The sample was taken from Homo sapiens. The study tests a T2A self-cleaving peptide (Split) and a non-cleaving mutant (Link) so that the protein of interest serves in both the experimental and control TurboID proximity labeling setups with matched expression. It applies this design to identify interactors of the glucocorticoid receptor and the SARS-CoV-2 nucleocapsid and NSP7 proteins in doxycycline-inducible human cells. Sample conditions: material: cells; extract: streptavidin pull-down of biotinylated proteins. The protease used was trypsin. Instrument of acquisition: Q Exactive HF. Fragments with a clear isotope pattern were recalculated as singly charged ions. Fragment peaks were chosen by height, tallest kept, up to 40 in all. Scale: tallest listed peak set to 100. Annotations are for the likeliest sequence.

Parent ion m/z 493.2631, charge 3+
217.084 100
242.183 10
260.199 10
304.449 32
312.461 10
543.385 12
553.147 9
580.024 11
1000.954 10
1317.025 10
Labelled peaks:
217.084,b2
260.199,y2
ID: TDLSTTVATPSSGLK
Confidence in the match: 0.60
Runners-up: -